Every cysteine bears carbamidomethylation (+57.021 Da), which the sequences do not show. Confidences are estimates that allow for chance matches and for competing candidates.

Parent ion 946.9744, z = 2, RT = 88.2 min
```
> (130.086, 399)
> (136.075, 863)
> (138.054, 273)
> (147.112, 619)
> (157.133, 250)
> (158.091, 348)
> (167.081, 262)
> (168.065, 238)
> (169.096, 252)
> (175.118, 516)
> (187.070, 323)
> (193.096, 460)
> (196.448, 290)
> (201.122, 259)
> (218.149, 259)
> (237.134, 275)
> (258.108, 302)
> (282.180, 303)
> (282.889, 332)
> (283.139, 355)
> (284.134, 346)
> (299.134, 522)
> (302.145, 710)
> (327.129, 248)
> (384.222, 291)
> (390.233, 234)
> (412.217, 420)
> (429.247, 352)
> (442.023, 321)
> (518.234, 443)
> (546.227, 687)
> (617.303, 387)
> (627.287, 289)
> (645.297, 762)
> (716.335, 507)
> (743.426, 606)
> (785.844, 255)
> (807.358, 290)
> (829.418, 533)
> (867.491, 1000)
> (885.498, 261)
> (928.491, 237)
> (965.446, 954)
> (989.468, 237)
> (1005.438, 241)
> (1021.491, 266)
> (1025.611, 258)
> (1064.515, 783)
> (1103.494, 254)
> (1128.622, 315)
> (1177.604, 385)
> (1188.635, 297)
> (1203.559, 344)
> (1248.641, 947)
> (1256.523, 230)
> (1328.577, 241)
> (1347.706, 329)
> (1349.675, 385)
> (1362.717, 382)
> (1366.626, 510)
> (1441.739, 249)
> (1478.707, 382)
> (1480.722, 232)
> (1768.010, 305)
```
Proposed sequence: GTSYHVAIVGAGMAGMTAAK (probable, 90%)
Modified residues: none | Calculated mass: 1891.9284 Da | Error: +3.1 ppm | Bond coverage: 8 of 19 | From protein: Amine oxidase (LOC115589981, A0A671U7Z9) | Protein positions: 72-91 | Taxon: Sparus aurata | Measured neutral mass: 1891.934 Da | Stretches of unproven order: G1-H5, G10-M16, T17-A18
Fragment annotation: y1-NH3+ 130.086 | imm. Y 136.075 | y1+ 147.112 | y2-NH3+ 201.122 | y2+ 218.149 | y4+ 390.233 | a5+ 518.234 | b5+ 546.227 | a6+ 617.303 | b6-H2O+ 627.287 | b6+ 645.297 | b7+ 716.335 | b8+ 829.418 | b9+ 928.491 | y11+ 965.446 | y12+ 1064.515 | y13+ 1177.604 | y14+ 1248.641 | y15+ 1347.706

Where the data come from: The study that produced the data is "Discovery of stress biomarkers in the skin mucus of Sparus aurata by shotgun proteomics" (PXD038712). This sample is of Sparus aurata origin. Conditions of this sample: material: skin mucus; treatment: hypoxia. Protein cleavage by trypsin. What were the spectra measured on? Q Exactive.